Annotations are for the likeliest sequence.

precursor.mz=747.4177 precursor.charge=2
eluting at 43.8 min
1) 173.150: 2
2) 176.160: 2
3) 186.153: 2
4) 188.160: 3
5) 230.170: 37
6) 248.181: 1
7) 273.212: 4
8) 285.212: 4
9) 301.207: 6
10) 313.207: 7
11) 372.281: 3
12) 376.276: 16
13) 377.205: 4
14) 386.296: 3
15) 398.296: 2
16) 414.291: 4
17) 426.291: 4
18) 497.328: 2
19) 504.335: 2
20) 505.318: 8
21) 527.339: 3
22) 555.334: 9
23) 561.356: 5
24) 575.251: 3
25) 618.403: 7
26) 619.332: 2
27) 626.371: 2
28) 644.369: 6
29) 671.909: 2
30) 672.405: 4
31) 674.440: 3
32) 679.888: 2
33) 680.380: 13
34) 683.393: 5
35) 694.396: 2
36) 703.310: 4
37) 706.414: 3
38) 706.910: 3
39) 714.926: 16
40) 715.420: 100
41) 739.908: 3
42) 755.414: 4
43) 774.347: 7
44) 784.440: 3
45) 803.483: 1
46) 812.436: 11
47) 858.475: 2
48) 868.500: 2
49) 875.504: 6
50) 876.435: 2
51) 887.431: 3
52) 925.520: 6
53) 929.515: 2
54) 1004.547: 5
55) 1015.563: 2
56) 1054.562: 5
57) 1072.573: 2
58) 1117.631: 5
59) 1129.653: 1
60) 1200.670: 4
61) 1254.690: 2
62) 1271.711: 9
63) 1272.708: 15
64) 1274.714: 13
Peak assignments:
376.276 → y1+
505.318 → y2+
618.403 → y3+
875.504 → y5+
1004.547 → y6+
1117.631 → y7+
377.205 → b1+
619.332 → b3+
876.435 → b5+
858.475 → y5-NH3+
426.291 → b2-CH4SO+
555.334 → b3-CH4SO+
683.393 → b4-CH4SO+
812.436 → b5-CH4SO+
925.520 → b6-CH4SO+
1054.562 → b7-CH4SO+
715.420 → precursor-CH4SO++
230.170 → intact tag
Rank 1: (+229.16)-M(+15.99)LEQEIEK(+229.16) - 90%
Calculated mass: 1492.8213 Da; Matched intensity: 55%; Backbone bonds with an ion: 6 of 7; Organism: Drosophila melanogaster

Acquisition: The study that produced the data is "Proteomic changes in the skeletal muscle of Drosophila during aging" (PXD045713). Source organism: Drosophila melanogaster. Experimental condition: run type: fraction series; strain: w1118; material: thorax (skeletal muscle), male; mixed conditions: age 1 week and 8 weeks; fraction: 11. The digestion used trypsin. Acquired on Orbitrap Fusion with HCD.